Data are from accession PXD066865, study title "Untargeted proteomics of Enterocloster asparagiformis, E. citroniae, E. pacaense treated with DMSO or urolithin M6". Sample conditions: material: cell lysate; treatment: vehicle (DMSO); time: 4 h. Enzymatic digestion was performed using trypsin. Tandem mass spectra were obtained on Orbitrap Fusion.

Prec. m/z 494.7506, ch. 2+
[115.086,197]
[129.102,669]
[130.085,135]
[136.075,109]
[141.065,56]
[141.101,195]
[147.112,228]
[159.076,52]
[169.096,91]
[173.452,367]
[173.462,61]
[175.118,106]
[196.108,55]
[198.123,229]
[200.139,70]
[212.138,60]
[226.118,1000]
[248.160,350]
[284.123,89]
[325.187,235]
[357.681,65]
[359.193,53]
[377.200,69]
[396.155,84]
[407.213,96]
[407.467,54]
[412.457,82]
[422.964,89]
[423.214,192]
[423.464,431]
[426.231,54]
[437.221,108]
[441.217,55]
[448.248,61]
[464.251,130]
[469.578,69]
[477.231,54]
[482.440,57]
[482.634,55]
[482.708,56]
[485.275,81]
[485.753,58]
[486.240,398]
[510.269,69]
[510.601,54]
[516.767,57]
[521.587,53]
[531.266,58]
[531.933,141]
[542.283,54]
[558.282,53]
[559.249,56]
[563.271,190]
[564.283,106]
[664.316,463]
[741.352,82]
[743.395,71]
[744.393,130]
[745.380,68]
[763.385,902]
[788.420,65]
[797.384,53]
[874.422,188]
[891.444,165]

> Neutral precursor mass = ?
987.487 Da, calculated as (m/z − 1.00728) × 2.

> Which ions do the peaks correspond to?
129.102 is y1-H2O+; 130.085 is y1-NH3+; 141.065 is int(TG-H2O); 147.112 is y1+; 159.076 is int(TG); 198.123 is a2+; 226.118 is b2+; 248.160 is y2+; 325.187 is b3+; 359.193 is y3-H2O+; 377.200 is y3+; 426.231 is b4+; 437.221 is y8-H2O++; 485.753 is precursor-H2O++; 486.240 is precursor-NH3++; 563.271 is y5+; 664.316 is y6+; 741.352 is b7+; 745.380 is y7-H2O+; 763.385 is y7+; 874.422 is y8-NH3+; 891.444 is y8+

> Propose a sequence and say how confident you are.
PQVTGEETK (very strong)